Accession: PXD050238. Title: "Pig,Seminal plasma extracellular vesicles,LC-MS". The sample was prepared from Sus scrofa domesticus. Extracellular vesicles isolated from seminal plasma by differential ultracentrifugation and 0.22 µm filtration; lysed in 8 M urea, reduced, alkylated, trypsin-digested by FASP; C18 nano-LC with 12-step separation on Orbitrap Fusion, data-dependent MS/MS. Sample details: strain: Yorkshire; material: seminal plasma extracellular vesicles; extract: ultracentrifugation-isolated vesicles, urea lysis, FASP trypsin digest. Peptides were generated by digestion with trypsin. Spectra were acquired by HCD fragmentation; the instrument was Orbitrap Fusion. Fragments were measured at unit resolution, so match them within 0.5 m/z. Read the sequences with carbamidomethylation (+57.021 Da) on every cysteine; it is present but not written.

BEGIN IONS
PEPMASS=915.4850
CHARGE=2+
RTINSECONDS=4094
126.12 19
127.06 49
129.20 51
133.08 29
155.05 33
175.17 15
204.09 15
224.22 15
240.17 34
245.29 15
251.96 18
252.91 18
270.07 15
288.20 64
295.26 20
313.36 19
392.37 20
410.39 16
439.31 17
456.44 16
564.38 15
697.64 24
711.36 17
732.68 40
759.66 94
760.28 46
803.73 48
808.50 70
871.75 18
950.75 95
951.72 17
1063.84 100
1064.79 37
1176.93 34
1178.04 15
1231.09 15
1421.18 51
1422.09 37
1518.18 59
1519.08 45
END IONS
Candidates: {"ASGPPPFLLFANSQDIR": "99%"}
Mods: none
Calculated monoisotopic mass: 1828.9472 Da
Share of listed intensity explained: 61%
Precursor neutral mass: 1828.955 Da
Order taken from the database: A1-P4, P6-F7, N12-D15
Fragment annotation: y_1 at 175.17, y_2 at 288.20, b_4-H2O at 295.26, b_4 at 313.36, b_5-H2O at 392.37, b_5 at 410.39, y_12^2 at 711.36, y_6 at 732.68, y_13^2 at 759.66, y_7 at 803.73, y_8 at 950.75, y_8 M+1 at 951.72, y_9 at 1063.84, y_9 M+1 at 1064.79, y_10 at 1176.93, y_10 M+1 at 1178.04, y_12 at 1421.18, y_12 M+1 at 1422.09, y_13 at 1518.18, y_13 M+1 at 1519.08